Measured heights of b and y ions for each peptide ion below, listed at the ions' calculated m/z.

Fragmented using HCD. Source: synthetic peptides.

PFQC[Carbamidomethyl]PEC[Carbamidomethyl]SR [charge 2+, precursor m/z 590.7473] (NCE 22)
936.366 100 y7
648.277 95 y5
808.308 87 y6
373.187 57 b3
245.128 56 b2
468.687 50 y7(2+)
533.218 37 b4
1083.435 36 y8
919.344 16 b7
542.221 15 y8(2+)
262.151 8 y2

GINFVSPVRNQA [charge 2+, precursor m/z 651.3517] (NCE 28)
771.411 100 y7
684.379 42 y6
870.479 39 y8
285.156 38 b3
432.224 23 b4
1017.548 12 y9
531.293 10 b5
171.113 10 b2
488.258 7 y4
1131.591 5 y10
618.325 4 b6
970.547 3 b9
332.156 2 y3
386.209 2 y7(2+)
218.114 1 y2
1084.590 1 b10
342.693 1 y6(2+)
587.326 1 y5
566.299 1 y10(2+)
542.799 1 b10(2+)
509.277 1 y9(2+)
814.446 1 b8
435.743 1 y8(2+)

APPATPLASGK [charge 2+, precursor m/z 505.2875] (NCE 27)
841.478 100 y9
469.769 59 y10(2+)
169.097 34 b2
421.243 18 y9(2+)
572.340 8 y6
673.388 5 y7
744.425 5 y8
266.150 2 b3
337.187 2 b4
438.235 1 b5
291.166 1 y3
362.203 1 y4
147.113 1 y1
938.531 1 y10

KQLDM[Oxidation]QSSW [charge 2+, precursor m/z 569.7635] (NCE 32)
205.097 100 y1
292.129 67 y2
934.430 34 b8
847.398 25 b7
760.366 25 b6
485.272 24 b4
370.245 19 b3
632.307 18 b5
316.657 12 b5(2+)
424.203 6 b7(2+)
257.161 6 b2
507.220 3 y4
379.161 3 y3
380.687 3 b6(2+)
882.366 1 y7
243.140 1 b4(2+)

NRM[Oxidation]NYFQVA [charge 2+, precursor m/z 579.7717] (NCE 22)
485.714 100 b7(2+)
535.248 80 b8(2+)
970.420 76 b7
189.123 34 y2
842.361 30 b6
695.293 24 b5
421.684 14 b6(2+)
317.182 8 y3
348.150 5 b5(2+)
464.250 4 y4
532.230 3 b4
271.151 1 b2
418.187 1 b3
627.314 1 y5
1069.488 1 b8

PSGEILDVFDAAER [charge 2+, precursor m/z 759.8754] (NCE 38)
446.236 100 y4
371.156 100 b4
175.119 97 y1
1035.510 75 y9
807.400 74 y7
922.427 56 y8
185.092 53 b2
708.331 42 y6
1421.691 36 y13
242.114 32 b3
1148.595 23 y10
1334.659 21 y12
484.240 16 b5
561.263 16 y5

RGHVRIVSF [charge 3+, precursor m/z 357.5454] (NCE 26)
453.275 100 b8(2+)
409.759 53 b7(2+)
166.086 48 y1
303.683 20 b5(2+)
360.225 18 b6(2+)
253.118 17 y2
360.724 6 y6(2+)
351.189 5 b3
621.372 3 y5
720.440 3 y6
176.098 3 b3(2+)
214.130 1 b2
450.257 1 b4
818.511 1 b7

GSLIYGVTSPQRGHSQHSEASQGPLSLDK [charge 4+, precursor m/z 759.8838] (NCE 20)
889.427 100 y17(2+)
889.435 100 y25(3+)
835.081 57 y24(3+)
927.130 22 y26(3+)
371.229 16 b4
258.145 13 b3
783.051 13 y22(3+)
534.292 7 b5
816.074 6 y23(3+)
749.368 6 y21(3+)
964.825 3 y27(3+)
729.414 3 y7
720.358 3 y20(3+)
690.382 2 b7
672.393 2 y6
1015.542 2 y10
727.354 1 b21(3+)
591.314 1 b6
684.841 1 y13(2+)
821.398 1 b24(3+)
770.040 1 b22(3+)
944.505 1 y9
145.061 1 b2
1154.557 1 b22(2+)
975.515 1 b10
791.430 1 b8
147.113 1 y1
1123.549 1 y21(2+)
674.664 1 b19(3+)
878.462 1 b9
375.224 1 y3
262.140 1 y2

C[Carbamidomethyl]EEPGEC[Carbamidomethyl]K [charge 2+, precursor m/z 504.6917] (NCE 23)
590.260 100 y5
419.123 59 b3
290.081 55 b2
719.303 42 y6
307.143 21 y2
848.345 5 y7
862.271 5 b7
147.113 4 y1

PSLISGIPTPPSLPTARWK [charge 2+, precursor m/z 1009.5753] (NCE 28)
1350.753 100 y12
668.398 26 b7
555.314 25 b6
1152.652 19 y10
298.176 16 b3
411.260 13 b4
758.431 8 y6
1520.858 8 y14
1607.890 7 y15
866.498 4 b9
675.880 4 y12(2+)
804.449 4 y15(2+)
576.830 4 y10(2+)
860.991 4 y16(2+)
498.292 4 b5
1253.700 3 y11
765.451 2 b8
760.933 2 y14(2+)
936.523 2 b18(2+)
185.092 2 b2

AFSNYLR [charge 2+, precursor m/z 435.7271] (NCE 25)
652.341 100 y5
219.113 15 b2
565.309 11 y4
451.266 6 y3
400.208 5 y6(2+)
799.410 5 y6
175.119 4 y1
288.203 4 y2
306.145 1 b3
583.251 1 b5

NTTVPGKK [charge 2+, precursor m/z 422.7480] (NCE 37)
429.282 100 y4
147.113 25 y1
216.098 13 b2
528.350 12 y5
275.208 9 y2
332.229 9 y3
629.398 8 y6
215.145 3 y4(2+)
730.446 3 y7
317.146 1 b3